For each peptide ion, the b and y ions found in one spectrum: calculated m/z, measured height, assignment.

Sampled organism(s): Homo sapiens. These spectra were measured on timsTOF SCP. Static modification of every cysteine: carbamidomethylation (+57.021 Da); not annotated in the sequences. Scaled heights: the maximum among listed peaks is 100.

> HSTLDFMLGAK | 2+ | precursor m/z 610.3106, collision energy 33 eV
218.150 = 18 "y2", 225.098 = 57 "b2", 275.171 = 53 "y3",
388.255 = 100 "y4", 439.230 = 91 "b4", 519.296 = 72 "y5",
554.257 = 59 "b5", 666.364 = 47 "y6", 701.325 = 66 "b6",
781.391 = 40 "y7", 832.366 = 38 "b7", 894.475 = 23 "y8",
945.450 = 44 "b8", 995.523 = 42 "y9", 1002.471 = 65 "b9",
1073.508 = 44 "b10", 1082.555 = 53 "y10"

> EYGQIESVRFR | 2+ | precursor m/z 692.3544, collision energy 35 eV
478.193 = 100 "b4", 591.277 = 62 "b5", 664.389 = 82 "y5",
720.320 = 47 "b6", 793.432 = 46 "y6", 1034.574 = 8 "y8",
1091.596 = 29 "y9", 1209.590 = 21 "b10"

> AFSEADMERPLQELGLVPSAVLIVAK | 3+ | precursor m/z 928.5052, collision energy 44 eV
306.145 = 59 "b3", 317.218 = 60 "y3", 435.187 = 64 "b4",
449.292 = 81 "y9^2", 543.386 = 60 "y5", 621.251 = 42 "b6",
642.455 = 37 "y6", 713.492 = 23 "y7", 752.292 = 36 "b7",
752.840 = 90 "b13^2", 800.524 = 34 "y8", 837.893 = 81 "b15^2",
874.040 = 80 "y17^2", 894.435 = 55 "b16^2", 897.577 = 100 "y9",
943.969 = 71 "b17^2", 952.091 = 79 "y18^2", 996.645 = 61 "y10",
1016.612 = 66 "y19^2", 1037.436 = 49 "b9", 1082.132 = 38 "y20^2",
1109.729 = 36 "y11", 1139.646 = 89 "y21^2", 1166.751 = 36 "y12",
1617.758 = 6 "b14"

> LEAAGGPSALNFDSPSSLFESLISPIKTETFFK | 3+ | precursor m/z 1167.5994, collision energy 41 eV
385.208 = 67 "b4", 499.251 = 67 "b6", 683.336 = 86 "b8",
712.413 = 100 "y12^2", 867.457 = 61 "b10", 981.500 = 46 "b11",
1086.085 = 85 "y19^2", 1128.568 = 41 "b12", 1374.213 = 45 "y24^2",
1510.852 = 7 "y13", 1558.795 = 53 "y29^2"

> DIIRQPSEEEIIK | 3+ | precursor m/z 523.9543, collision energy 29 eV
342.202 = 66 "b3", 373.281 = 58 "y3", 424.224 = 73 "y7^2",
470.248 = 66 "b8^2", 472.750 = 79 "y8^2", 498.303 = 43 "b4",
502.324 = 100 "y4", 599.291 = 79 "b10^2", 614.830 = 66 "y10^2",
626.362 = 45 "b5", 631.366 = 39 "y5", 671.372 = 84 "y11^2",
760.409 = 37 "y6", 847.441 = 50 "y7", 944.494 = 33 "y8"